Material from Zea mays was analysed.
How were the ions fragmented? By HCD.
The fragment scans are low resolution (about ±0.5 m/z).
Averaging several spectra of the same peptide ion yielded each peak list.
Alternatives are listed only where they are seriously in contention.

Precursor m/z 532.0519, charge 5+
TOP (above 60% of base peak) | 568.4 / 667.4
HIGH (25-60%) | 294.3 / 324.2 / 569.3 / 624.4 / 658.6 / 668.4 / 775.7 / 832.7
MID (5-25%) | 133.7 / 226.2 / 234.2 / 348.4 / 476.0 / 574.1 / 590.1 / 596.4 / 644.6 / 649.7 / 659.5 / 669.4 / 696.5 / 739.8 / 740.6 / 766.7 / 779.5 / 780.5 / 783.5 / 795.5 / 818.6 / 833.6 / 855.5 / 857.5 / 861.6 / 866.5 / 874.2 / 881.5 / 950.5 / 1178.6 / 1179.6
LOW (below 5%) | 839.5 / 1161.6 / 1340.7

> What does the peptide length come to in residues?
A total of 21 residues.

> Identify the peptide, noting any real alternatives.
WHYHWASPLHYANTPQVC[+57.0215]NFK - almost certain, 99%

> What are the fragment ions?
ion	m/z
y2	294.3
b2	324.2
y4	568.4
y4 isotope	569.3
y10++ or b9++	590.1
a4	596.4
b4	624.4
b10++	658.6
y5	667.4
y5 isotope	668.4
y12++ or b11++	739.8
b12-H2O++	766.7
b12++	775.7
y6	795.5
b13++	832.7
b14-H2O++	874.2
b6	881.5
b7-H2O	950.5
y10 or b9	1178.6